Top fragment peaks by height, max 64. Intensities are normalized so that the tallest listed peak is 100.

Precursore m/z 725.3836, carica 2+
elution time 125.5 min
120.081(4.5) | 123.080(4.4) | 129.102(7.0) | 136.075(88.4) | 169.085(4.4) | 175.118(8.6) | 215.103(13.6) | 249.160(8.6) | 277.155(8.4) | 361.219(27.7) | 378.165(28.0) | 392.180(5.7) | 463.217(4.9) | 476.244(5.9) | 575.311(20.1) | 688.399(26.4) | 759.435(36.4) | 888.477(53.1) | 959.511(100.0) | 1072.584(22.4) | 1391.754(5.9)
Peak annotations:
- 175.118: y1 +R
- 361.219: y3 +SV
- 476.244: y4 +D
- 575.311: y5 +V
- 688.399: y6 +I
- 759.435: y7 +A
- 888.477: y8 +E
- 959.511: y9 +A
- 1072.584: y10 +L
- 215.103: b2 +VD
- 378.165: b3 +Y
- 249.160: internal YL-CO
- 277.155: internal YL
- 392.180: internal DYL
- 463.217: internal DYLA
- 136.075: Y immonium
Call: VDYLAEAIVDSVR
How sure: 99%
Mods: none
Precursor error: +1.1 ppm
Backbone bonds with an ion: 10 of 12
Organism: Chlamydomonas reinhardtii
Precursor neutral mass: 1448.753 Da
Residues the ladder does not order: V1-D2, S11-V12

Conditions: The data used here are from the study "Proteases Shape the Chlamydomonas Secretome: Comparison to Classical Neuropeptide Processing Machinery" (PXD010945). This sample is of Chlamydomonas reinhardtii origin. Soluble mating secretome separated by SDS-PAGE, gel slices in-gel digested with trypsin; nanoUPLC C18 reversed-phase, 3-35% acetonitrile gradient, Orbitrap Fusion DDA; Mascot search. Digestion enzyme: trypsin. MS instrument: Orbitrap Fusion.